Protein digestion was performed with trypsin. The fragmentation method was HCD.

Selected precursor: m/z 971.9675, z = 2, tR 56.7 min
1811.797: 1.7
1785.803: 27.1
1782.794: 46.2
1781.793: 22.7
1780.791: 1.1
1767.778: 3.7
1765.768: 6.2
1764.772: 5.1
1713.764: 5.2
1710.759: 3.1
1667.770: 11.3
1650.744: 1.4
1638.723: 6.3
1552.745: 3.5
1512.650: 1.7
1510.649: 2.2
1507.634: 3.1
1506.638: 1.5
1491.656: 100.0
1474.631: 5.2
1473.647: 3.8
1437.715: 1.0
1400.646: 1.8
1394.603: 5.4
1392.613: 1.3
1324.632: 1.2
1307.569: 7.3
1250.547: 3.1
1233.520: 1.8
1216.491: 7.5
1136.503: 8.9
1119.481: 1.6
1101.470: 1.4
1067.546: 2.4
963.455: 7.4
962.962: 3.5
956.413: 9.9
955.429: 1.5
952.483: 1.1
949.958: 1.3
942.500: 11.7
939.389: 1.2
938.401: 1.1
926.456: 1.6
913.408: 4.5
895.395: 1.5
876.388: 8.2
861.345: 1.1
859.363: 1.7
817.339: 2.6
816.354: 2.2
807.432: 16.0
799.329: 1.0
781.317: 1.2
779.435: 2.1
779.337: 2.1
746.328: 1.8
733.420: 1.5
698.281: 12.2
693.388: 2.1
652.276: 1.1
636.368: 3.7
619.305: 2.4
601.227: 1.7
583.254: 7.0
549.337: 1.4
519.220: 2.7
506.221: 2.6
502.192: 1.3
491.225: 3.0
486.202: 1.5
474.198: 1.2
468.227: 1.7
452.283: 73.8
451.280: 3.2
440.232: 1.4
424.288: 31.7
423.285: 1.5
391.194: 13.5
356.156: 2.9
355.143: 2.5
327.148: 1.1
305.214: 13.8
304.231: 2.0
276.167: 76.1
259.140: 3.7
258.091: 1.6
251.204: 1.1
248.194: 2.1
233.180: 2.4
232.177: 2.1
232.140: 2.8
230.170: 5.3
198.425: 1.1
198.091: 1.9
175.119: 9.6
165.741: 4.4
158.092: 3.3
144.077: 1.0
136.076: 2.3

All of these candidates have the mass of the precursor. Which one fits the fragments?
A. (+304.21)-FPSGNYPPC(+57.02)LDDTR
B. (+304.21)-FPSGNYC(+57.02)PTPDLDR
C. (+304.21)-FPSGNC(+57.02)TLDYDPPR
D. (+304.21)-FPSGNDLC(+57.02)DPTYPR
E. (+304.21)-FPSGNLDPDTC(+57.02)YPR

Answer: A
Matching the b and y ions to the spectrum gives 23 for A, 12 for B, 12 for C, 12 for D and 12 for E.

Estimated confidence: 99%
Fragment assignments:
Imm-Y	136.076
y1-NH3	158.092
y1	175.119
PC(+57.02) internal	258.091
y2-NH3	259.140
y2	276.167
cleaved tag	305.214
PPC(+57.02) internal	355.143
PSGN internal	356.156
y3	391.194
a1	424.288
b1	452.283
PPC(+57.02)L internal	468.227
PC(+57.02)LD internal	486.202
y4	506.221
PSGNY internal	519.220
b2	549.337
PPC(+57.02)LD internal	583.254
PC(+57.02)LDD internal	601.227
y5	619.305
b3	636.368
b4	693.388
PPC(+57.02)LDD internal	698.281
y13²⁺	746.328
y6	779.337
a5	779.435
b5	807.432
y7-NH3	859.363
y7	876.388
b6-H2O	952.483
y8-H2O	955.429
y8-NH3	956.413
parent-H2O²⁺	962.962
parent-NH3²⁺	963.455
b7	1067.546
y9-NH3	1119.481
y9	1136.503
y10-NH3	1233.520
y10	1250.547
y11	1307.569
b9	1324.632
y12	1394.603
b10	1437.715
y13-H2O	1473.647
y13-NH3	1474.631
y13	1491.656
b11	1552.745
b12-NH3	1650.744
b12	1667.770